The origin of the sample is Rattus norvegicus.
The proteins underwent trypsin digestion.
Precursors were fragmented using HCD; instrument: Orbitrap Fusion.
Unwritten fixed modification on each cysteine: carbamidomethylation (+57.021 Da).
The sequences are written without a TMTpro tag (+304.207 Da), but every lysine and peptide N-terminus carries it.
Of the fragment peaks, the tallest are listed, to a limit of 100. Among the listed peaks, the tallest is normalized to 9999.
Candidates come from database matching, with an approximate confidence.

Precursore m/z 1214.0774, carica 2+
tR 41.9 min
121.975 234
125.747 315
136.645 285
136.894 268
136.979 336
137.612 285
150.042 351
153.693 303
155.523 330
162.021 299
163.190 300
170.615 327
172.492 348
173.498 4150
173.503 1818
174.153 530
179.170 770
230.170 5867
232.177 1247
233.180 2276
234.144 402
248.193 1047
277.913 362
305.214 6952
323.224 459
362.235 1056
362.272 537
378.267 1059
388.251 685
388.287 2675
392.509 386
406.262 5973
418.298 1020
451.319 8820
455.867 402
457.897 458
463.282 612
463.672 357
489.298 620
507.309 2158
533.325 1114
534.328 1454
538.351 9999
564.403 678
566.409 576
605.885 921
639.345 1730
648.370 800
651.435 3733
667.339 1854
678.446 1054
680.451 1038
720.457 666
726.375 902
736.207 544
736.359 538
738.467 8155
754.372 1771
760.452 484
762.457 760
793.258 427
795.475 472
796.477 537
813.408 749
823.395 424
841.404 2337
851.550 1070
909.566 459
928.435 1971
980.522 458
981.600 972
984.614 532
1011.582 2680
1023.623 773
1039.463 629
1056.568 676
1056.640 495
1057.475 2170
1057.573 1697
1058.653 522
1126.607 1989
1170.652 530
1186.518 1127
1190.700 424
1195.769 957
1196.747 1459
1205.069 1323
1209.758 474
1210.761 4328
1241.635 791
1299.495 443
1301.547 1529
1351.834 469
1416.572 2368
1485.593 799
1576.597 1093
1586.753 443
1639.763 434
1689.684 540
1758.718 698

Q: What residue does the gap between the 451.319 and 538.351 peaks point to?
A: The gap is 87.032, which matches serine (S), residue mass 87.032.

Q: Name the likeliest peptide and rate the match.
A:
- TTCSSSEEDDCISLSK (firm)

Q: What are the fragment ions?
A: 451.319 y(1) +K, 538.351 y(2) +S, 651.435 y(3) +L, 738.467 y(4) +S, 851.550 y(5) +I, 1011.582 y(6) +C, 1126.607 y(7) +D, 1241.635 y(8) +D, 1586.753 y(11) +SEE, 406.262 b(1) +T, 507.309 b(2) +T, 667.339 b(3) +C, 754.372 b(4) +S, 841.404 b(5) +S, 928.435 b(6) +S, 1057.475 b(7) +E, 1186.518 b(8) +E, 1301.547 b(9) +D, 1416.572 b(10) +D, 1576.597 b(11) +C, 1689.684 b(12) +I, 720.457 y(4)-H2O, 489.298 b(2)-H2O, 736.359 b(4)-H2O, 823.395 b(5)-H2O, 1039.463 b(7)-H2O, 1758.718 b(13)-H2O, 378.267 a(1), 639.345 a(3), 726.375 a(4), 813.408 a(5), 1205.069 prec-H2O^2, 305.214 tag ion

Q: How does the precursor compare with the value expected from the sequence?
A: The m/z calculates to 1214.0792, so the error is -1.5 ppm.